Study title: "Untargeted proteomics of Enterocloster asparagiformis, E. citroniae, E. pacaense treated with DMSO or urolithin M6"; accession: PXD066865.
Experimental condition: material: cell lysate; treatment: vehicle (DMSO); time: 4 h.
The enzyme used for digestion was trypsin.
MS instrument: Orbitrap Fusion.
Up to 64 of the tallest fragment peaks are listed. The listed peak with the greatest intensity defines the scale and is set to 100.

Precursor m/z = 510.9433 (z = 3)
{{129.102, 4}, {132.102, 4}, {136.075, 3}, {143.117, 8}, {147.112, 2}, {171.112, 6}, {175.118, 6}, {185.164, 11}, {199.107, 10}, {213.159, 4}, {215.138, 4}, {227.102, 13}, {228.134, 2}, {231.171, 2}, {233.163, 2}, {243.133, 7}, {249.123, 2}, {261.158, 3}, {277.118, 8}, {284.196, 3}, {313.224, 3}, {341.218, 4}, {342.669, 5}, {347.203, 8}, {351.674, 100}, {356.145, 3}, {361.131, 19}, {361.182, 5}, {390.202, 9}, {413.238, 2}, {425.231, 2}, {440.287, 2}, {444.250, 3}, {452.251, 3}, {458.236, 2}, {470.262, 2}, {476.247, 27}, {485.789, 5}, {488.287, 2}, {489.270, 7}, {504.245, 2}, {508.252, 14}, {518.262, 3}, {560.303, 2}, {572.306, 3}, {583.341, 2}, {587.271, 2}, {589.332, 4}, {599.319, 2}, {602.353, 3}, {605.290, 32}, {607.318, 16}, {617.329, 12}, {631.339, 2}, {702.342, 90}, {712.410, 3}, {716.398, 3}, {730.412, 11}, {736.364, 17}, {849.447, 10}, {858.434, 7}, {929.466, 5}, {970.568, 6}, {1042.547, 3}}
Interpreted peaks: 175.118 -> y1, 185.164 -> a2, 199.107 -> internal PE-CO, 213.159 -> b2, 215.138 -> internal EI-CO, 227.102 -> internal PE, 228.134 -> internal AGV, 233.163 -> internal LF-CO, 243.133 -> internal EI, 249.123 -> internal FE-CO, 261.158 -> internal LF, 277.118 -> internal FE, 341.218 -> internal IAGV, 342.669 -> y6-H2O 2+, 347.203 -> y3, 351.674 -> y6 2+, 356.145 -> internal PEE, 390.202 -> internal LFE, 458.236 -> y4-H2O, 476.247 -> y4, 489.270 -> b4, 587.271 -> y5-H2O, 602.353 -> b5, 605.290 -> y5, 702.342 -> y6, 712.410 -> b7-H2O, 730.412 -> b7, 858.434 -> y8, 929.466 -> y9, 1042.547 -> y10
Leading candidate: VLFEIAGVPEETAR
Confidence in the match: 99%
Next best: nothing close
Molecular formula: C69H111N17O22; Theoretical neutral mass: 1529.8090 Da; Explained intensity: 69%; Residues the ladder does not order: V1-L2, F3-E4, T12-A13